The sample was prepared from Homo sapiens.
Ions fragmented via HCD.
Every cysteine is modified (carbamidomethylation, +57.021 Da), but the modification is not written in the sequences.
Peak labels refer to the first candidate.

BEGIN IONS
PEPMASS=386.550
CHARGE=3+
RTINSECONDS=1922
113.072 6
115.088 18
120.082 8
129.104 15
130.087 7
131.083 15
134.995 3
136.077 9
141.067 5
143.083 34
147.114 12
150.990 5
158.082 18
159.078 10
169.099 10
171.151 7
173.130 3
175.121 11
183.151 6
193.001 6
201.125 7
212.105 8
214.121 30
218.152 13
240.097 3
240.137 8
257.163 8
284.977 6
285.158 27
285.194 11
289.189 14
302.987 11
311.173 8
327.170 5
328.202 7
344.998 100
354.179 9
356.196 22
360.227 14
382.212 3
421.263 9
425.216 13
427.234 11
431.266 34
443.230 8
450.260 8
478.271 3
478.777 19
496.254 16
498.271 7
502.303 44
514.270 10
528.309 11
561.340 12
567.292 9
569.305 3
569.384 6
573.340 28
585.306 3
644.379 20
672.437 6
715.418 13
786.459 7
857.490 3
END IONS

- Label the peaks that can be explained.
  147.114: y1 +K
218.152: y2 +A
289.189: y3 +A
360.227: y4 +A
431.266: y5 +A
502.303: y6 +A
573.340: y7 +A
644.379: y8 +A
715.418: y9 +A
786.459: y10 +A
857.490: y11 +A
159.078: b2 +SA
443.230: b6
514.270: b7 +A
585.306: b8 +A
129.104: y1-H2O
130.087: y1-NH3
201.125: y2-NH3
141.067: b2-H2O
212.105: b3-H2O
354.179: b5-H2O
425.216: b6-H2O
496.254: b7-H2O
567.292: b8-H2O
131.083: a2
214.121: internal-AAA
285.158: internal-AAAA

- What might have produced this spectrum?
  SAAAAAAAAAAAAAK
How sure: high

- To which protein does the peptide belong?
  Homeobox protein HMX3 (HMX3, A6NHT5), residues 60 to 74.

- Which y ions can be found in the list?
  y1, y2, y3, y4, y5, y6, y7, y8, y9, y10 and y11.